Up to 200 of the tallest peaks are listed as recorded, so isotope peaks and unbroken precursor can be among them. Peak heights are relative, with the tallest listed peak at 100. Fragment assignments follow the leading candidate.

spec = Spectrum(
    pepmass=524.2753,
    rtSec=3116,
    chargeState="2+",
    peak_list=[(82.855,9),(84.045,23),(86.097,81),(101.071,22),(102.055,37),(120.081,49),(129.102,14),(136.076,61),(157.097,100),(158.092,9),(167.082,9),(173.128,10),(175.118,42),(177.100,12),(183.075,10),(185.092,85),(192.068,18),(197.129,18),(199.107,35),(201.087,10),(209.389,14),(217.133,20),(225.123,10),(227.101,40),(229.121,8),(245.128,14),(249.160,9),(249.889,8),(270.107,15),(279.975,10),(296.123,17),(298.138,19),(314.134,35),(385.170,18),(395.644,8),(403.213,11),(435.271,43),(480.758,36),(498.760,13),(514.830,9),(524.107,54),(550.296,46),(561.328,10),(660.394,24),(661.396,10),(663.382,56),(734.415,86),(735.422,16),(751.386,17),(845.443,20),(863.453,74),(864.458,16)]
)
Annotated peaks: 175.118: y1; 435.271: y3; 550.296: y4; 663.382: y5; 734.415: y6; 863.453: y7; 480.758: y8++; 185.092: b2; 314.134: b3; 385.170: b4; 158.092: y1-NH3; 845.443: y7-H2O; 167.082: b2-H2O; 296.123: b3-H2O; 157.097: a2; 183.075: internal EA-H2O; 199.107: internal PE-CO; 201.087: internal EA; 227.101: internal PE; 298.138: internal PEA; 84.045: imm(E-H2O); 86.097: imm(L/I); 102.055: imm(E); 120.081: imm(F); 735.422: y6 isotope; 864.458: y7 isotope
Possible peptides:
* SPEALDFIR (99%)
Mass error: -3.4 ppm
Explained intensity: 70%
Bond coverage: 7 of 8
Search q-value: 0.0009
Species: Mus musculus
Precursor neutral mass: 1046.536 Da
Termini: one end was not made by the enzyme
Residues the ladder does not order: F7-I8

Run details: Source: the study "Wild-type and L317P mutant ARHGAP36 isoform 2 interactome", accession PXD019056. This sample is of Mus musculus origin. Protease used: trypsin.